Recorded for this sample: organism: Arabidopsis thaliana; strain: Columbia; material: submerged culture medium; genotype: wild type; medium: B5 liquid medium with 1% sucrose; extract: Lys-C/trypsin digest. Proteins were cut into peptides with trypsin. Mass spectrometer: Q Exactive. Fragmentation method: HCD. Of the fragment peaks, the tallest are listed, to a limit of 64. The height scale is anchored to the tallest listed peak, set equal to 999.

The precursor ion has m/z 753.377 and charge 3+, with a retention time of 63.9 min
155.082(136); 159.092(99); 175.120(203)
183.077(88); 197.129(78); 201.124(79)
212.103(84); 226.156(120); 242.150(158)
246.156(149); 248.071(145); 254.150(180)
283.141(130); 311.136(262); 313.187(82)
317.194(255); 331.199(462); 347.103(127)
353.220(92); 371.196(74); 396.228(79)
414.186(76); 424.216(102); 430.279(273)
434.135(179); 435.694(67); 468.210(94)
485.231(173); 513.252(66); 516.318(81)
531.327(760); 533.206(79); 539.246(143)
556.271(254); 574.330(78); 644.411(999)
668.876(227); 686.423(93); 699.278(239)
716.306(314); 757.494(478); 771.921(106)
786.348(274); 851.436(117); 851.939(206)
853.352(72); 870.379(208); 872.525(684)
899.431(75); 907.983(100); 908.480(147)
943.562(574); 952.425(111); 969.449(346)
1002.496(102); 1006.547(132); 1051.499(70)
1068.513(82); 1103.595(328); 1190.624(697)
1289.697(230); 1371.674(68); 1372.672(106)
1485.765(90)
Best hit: AAVENAC[Carbamidomethyl]PGVVSC[Carbamidomethyl]ADILTLAAR (good, 90%)
Modifications: carbamidomethylation on C7 and carbamidomethylation on C13; Chemical formula: C94H160N28O32S2; Intensity explained: 71%; Neutral mass: 2257.109 Da; Stretches of unproven order: A1-V3, P8-G9
Interpreted peaks: 155.082: internal-PG | 175.120: y(1) | 242.150: b(3) | 246.156: y(2) | 248.071: internal-SC[Carbamidomethyl] | 254.150: internal-PGV | 317.194: y(3) | 347.103: internal-C[Carbamidomethyl]AD | 353.220: internal-PGVV | 371.196: b(4) | 430.279: y(4) | 434.135: internal-SC[Carbamidomethyl]AD | 468.210: b(5)-NH3 | 485.231: b(5) | 531.327: y(5) | 539.246: b(6)-NH3 | 556.271: b(6) | 644.411: y(6) | 699.278: b(7)-NH3 | 716.306: b(7) | 757.494: y(7) | 771.921: y(15)++ | 851.939: y(16)++ | 853.352: b(9)-NH3 | 870.379: b(9) | 872.525: y(8) | 943.562: y(9) | 952.425: b(10)-NH3 | 969.449: b(10) | 1051.499: b(11)-NH3 | 1068.513: b(11) | 1103.595: y(10) | 1190.624: y(11) | 1289.697: y(12)